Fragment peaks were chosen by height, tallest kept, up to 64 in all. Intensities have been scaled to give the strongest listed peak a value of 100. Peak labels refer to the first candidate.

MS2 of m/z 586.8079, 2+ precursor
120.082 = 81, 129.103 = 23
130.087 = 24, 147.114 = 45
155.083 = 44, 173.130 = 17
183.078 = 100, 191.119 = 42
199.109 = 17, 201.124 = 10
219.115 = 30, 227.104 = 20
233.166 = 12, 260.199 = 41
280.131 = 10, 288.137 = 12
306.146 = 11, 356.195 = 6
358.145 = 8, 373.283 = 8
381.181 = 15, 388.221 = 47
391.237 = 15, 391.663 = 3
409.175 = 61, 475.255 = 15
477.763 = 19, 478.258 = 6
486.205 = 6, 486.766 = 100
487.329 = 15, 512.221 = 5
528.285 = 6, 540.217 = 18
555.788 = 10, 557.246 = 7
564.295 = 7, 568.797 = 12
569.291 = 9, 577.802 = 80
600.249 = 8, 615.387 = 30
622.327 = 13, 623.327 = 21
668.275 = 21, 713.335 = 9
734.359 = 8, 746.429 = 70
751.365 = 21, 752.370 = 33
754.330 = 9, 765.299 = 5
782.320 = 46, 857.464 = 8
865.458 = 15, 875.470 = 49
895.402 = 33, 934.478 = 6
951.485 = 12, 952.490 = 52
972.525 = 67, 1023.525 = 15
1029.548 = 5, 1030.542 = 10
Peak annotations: {"147.114": "y1", "260.199": "y2", "373.283": "y3", "487.329": "y4", "615.387": "y5", "746.429": "y6", "875.470": "y7", "972.525": "y8", "486.766": "y8^2+", "1029.548": "y9", "129.103": "y1-18", "130.087": "y1-17", "857.464": "y7-18", "477.763": "y8-18^2+", "478.258": "y8-17^2+", "183.078": "b2-18", "280.131": "b3-18", "409.175": "b4-18", "540.217": "b5-18", "668.275": "b6-18", "782.320": "b7-18", "895.402": "b8-18", "577.802": "precursor-18^2+", "155.083": "internal-GP", "199.109": "internal-PE-28", "227.104": "internal-PE", "356.195": "internal-QNI", "358.145": "internal-PEM", "486.205": "internal-PEMQ", "600.249": "internal-PEMQN", "713.335": "internal-PEMQNI"}
Rank 1: (ac)-TGPEMQNILK
Reliability: 99%
Competing matches: -
Calculated mass: 1171.5907 Da | Error: +9.0 ppm | Intensity explained: 63% | Cleavages seen: 9 of 9 | Protein: Multiple inositol polyphosphate phosphatase 1 (MINPP1, Q9UNW1) | Location: 254-263 | Protein's organism: Homo sapiens | Observed mass: 1171.601 Da | Stretches of unproven order: none

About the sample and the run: In terms of species, the sample is from Homo sapiens. The protease used was trypsin. The method of fragmentation was HCD.